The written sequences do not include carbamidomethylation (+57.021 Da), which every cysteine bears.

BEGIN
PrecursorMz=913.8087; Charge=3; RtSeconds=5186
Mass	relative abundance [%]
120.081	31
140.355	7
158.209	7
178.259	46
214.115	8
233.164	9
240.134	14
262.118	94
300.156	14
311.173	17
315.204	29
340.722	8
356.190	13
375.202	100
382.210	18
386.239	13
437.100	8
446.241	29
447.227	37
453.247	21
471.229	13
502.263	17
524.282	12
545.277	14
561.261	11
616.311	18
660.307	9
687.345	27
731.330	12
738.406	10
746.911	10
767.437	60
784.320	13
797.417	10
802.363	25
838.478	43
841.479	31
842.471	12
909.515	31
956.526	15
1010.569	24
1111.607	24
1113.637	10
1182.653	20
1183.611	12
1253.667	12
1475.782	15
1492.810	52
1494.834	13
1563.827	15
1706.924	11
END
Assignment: [Carbamyl]-AFLADPSAFAAAAPAAAATTAAPAAAAAPAK
How sure: 85%
Could also be: something unlisted (15%)
Mods: carbamylation on the N-terminus
Calculated monoisotopic mass: 2738.4028 Da
Cleavages seen: 15 of 30
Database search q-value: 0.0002
Matched peaks: 315.204 = y3, 386.239 = y4, 767.437 = y9, 838.478 = y10, 909.515 = y11, 1010.569 = y12, 1111.607 = y13, 1182.653 = y14, 1253.667 = y15, 1492.810 = y18, 746.911 = y18(2+), 1563.827 = y19, 262.118 = b2, 375.202 = b3, 446.241 = b4, 561.261 = b5, 1475.782 = y18-NH3, 738.406 = y18-NH3(2+), 240.134 = int. AAP, 300.156 = int. LAD, 311.173 = int. AAAP, 382.210 = int. PAAAA, 447.227 = int. FLAD, 453.247 = int. PAAAAA, 120.081 = imm(F)

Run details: The sample is from Mus musculus. Recorded for this sample: material: kidney; time: adult; extract: 80S ribosome (monosome) proteins. Protease used: trypsin. Spectra were acquired by HCD fragmentation; the instrument was Orbitrap Fusion Lumos.